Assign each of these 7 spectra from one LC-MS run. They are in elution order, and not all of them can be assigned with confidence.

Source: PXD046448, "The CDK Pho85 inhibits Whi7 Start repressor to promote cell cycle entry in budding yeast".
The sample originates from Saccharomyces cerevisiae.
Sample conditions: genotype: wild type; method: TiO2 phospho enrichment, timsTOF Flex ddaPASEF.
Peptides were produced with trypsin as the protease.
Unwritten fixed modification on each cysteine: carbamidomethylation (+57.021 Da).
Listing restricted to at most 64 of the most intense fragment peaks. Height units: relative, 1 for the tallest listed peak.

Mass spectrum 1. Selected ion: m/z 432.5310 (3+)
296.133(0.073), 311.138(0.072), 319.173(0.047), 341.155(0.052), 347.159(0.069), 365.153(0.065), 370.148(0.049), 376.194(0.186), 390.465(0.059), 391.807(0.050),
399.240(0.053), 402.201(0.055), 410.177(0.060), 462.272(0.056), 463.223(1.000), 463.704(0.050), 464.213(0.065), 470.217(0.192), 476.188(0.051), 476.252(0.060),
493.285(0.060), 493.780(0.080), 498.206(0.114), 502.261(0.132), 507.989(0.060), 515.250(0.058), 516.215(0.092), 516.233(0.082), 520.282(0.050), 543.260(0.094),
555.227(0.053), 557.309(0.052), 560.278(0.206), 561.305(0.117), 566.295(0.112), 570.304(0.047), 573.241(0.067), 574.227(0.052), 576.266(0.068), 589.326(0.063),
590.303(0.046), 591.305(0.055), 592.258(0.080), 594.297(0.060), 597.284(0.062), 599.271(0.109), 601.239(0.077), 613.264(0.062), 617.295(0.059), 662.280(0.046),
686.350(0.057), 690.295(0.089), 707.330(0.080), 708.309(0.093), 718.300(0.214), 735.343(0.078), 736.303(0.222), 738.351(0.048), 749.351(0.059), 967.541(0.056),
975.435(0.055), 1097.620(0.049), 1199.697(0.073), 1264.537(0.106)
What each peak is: {"y3": 319.173, "y4": 376.194, "y5": 463.223, "y6": 560.278, "y7": 617.295, "b5": 516.215, "b7": 736.303, "y6-NH3": 543.260, "b5-H2O": 498.206, "b7-H2O": 718.300, "a7": 708.309, "int. GHT": 296.133}
Matches:
* YGHTGYGPSGGSR (very strong)
Formula: C55H78N18O19
Cleavages seen: 6 of 12
Measured neutral mass: 1294.571 Da

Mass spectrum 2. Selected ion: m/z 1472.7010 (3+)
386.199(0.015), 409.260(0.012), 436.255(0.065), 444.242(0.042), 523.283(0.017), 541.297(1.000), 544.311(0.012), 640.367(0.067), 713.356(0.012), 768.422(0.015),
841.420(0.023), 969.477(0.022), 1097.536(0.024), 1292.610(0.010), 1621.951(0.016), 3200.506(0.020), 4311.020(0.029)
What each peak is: {"y4": 444.242, "y5": 541.297, "y6": 640.367, "y7": 768.422, "b5": 386.199, "b8": 713.356, "b9": 841.420, "b10": 969.477, "b11": 1097.536, "b28": 3200.506, "y5-H2O": 523.283, "int. PPQI": 436.255}
Matches:
* AATAAAQQQQQQQQQQQQQQQQHQTQSISNDMQVPPQIS isolated at M+1 (moderate)
* AATAAAQQQQQQQQQQQQQQQQHQTQSISN[Deamidated]DMQVPPQIS (very weak)
Measured neutral mass: 4415.081 Da (M+1 peak)

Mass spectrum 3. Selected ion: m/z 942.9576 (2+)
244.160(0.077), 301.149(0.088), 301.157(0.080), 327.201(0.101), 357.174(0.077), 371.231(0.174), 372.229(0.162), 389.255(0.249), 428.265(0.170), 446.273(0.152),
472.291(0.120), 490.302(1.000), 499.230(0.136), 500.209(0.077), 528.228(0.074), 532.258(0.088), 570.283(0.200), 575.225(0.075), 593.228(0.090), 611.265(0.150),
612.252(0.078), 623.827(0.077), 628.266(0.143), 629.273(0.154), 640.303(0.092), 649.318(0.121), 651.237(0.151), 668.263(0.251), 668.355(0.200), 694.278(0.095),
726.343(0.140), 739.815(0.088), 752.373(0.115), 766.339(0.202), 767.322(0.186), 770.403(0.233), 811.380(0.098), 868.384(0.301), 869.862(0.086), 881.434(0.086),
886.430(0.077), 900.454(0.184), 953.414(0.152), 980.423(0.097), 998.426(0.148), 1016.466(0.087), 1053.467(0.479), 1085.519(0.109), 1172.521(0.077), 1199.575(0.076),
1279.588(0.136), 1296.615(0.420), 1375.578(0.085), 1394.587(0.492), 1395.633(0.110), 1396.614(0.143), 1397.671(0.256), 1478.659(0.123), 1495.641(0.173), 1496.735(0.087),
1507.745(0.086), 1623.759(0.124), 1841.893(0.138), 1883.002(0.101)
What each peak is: {"y5": 668.263, "y6": 767.322, "y7": 868.384, "y11": 1394.587, "y12": 1495.641, "y13": 1623.759, "b3": 389.255, "b4": 490.302, "y3-H3PO4": 327.201, "y5-H3PO4": 570.283, "y5-NH3": 651.237, "y7-H3PO4": 770.403, "y9-H3PO4": 1085.519, "y10-H3PO4": 1199.575, "y11-H3PO4": 1296.615, "y12-H3PO4": 1397.671, "y12-NH3++": 739.815, "b3-NH3": 372.229, "b4-H2O": 472.291, "int. TPNW": 499.230}
Matches:
* FLKTPNWETVNET[Phospho]PK isolated at M+1 (very strong)
Formula: C83H127N20O28P
Cleavages seen: 6 of 14
Measured neutral mass: 1883.901 Da (M+1 peak)

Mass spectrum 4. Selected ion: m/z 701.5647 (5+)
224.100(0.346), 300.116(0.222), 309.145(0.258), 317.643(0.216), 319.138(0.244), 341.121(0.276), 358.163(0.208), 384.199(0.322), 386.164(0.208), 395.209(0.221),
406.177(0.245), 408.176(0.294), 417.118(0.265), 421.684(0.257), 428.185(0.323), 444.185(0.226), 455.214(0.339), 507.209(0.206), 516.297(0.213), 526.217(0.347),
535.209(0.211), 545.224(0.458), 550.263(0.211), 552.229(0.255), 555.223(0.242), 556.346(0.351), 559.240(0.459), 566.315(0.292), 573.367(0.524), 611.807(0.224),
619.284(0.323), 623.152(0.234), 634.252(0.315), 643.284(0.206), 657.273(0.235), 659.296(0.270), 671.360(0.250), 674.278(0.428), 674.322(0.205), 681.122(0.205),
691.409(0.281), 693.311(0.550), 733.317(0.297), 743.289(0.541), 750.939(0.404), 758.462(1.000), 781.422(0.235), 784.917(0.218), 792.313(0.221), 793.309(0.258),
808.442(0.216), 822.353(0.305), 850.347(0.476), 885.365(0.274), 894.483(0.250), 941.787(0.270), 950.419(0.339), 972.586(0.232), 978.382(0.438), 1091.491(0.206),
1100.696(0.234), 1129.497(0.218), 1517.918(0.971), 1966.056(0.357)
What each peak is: {"y4": 573.367, "y8": 972.586, "y9": 1100.696, "b7": 850.347, "b9": 1091.491, "y4-NH3": 556.346, "y13-NH3++": 750.939, "a7": 822.353}
Matches:
* SVEMHHEQLEQGVPGDNVGFNVKNVSVK[Dimethyl]EIR (very weak)
Measured neutral mass: 3502.787 Da

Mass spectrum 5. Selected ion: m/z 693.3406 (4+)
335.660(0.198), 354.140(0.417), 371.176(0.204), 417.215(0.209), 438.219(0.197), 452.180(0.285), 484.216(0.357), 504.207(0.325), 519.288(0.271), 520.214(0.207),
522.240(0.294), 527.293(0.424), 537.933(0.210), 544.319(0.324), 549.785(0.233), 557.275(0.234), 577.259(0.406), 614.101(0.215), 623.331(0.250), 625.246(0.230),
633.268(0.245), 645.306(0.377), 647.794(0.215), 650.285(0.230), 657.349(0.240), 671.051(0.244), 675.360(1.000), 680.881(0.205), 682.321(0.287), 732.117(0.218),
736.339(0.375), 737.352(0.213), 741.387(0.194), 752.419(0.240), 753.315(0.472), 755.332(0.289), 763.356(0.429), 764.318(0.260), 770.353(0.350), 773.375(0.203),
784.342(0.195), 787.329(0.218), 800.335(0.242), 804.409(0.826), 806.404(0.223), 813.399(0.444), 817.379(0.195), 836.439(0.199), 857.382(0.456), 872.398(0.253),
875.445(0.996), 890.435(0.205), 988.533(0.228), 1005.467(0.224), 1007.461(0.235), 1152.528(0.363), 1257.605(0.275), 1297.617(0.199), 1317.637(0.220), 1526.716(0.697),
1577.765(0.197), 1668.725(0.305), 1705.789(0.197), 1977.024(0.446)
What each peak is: {"y4": 544.319, "y5": 675.360, "y6": 804.409, "y7": 875.445, "y7++": 438.219, "y8": 988.533, "b7": 890.435, "b8": 1005.467, "b9": 1152.528, "b12++": 763.356, "y4-NH3": 527.293, "y9-H2O++": 549.785, "int. DFKM": 522.240}
Matches:
* LQNQKDYDFKMNQQLAEMQQIR isolated at M+1 (moderate)
* LQNQKDYDFKMNQQ[Deamidated]LAEMQQIR (very weak)
* LQNQKDYDFKMNQ[Deamidated]QLAEMQQIR (very weak)
Measured neutral mass: 2769.333 Da (M+1 peak)

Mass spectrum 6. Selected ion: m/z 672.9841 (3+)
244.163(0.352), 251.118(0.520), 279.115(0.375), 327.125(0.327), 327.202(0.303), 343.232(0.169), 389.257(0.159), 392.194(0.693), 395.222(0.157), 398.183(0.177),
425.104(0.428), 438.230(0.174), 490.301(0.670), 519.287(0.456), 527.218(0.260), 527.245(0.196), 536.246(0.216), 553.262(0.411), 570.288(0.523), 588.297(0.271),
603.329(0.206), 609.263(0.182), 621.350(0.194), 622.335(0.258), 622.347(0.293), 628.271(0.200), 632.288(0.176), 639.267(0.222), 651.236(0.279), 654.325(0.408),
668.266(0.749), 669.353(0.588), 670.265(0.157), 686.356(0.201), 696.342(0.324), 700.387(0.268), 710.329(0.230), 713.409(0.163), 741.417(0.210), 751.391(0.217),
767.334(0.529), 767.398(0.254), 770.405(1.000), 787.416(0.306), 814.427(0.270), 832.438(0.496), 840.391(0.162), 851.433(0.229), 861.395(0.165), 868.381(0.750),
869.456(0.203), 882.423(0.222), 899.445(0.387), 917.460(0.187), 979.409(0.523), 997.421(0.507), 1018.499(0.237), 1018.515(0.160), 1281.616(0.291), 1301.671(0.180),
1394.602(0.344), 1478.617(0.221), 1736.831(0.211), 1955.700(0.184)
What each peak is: {"y2": 244.163, "y5": 668.266, "y6": 767.334, "y7": 868.381, "y8": 997.421, "y11": 1394.602, "y14": 1736.831, "b2": 279.115, "b3": 392.194, "b5": 621.350, "b7": 832.438, "b8": 1018.515, "y3-H3PO4": 327.202, "y5-H3PO4": 570.288, "y5-NH3": 651.236, "y6-H3PO4": 669.353, "y7-H3PO4": 770.405, "y8-H3PO4": 899.445, "y8-H2O": 979.409, "y12-NH3": 1478.617, "b5-H2O": 603.329, "b6-H2O": 700.387, "b7-H2O": 814.427, "a2": 251.118, "int. LKT": 343.232, "int. FLK": 389.257, "int. PNW": 398.183, "int. NET[Phospho]": 425.104, "int. FLKT": 490.301, "int. PNWET": 628.271, "b5 M+1": 622.347}
Matches:
* MFLKTPNWETVNET[Phospho]PK isolated at M+2 (very strong)
Formula: C88H136N21O29PS
Cleavages seen: 9 of 15
Measured neutral mass: 2015.930 Da (M+2 peak)

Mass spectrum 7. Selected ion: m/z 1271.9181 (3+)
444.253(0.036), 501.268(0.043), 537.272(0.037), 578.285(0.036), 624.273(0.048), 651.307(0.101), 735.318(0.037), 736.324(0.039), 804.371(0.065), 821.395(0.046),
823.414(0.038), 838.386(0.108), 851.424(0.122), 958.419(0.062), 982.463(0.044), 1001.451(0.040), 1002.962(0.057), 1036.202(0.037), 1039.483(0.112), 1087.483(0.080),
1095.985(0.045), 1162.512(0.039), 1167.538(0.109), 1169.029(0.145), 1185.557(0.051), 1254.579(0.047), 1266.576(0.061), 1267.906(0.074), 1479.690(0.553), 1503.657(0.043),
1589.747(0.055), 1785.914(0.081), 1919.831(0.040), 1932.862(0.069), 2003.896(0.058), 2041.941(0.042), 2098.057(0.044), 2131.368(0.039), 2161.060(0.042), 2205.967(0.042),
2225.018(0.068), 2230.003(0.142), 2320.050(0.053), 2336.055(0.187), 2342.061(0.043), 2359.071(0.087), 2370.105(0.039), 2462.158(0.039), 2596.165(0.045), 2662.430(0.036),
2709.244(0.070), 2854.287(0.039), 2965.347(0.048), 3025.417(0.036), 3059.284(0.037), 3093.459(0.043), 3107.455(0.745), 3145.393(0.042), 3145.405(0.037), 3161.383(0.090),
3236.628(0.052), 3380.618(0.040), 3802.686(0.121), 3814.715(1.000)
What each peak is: none made
Matches: no confident match
Measured neutral mass: 3812.732 Da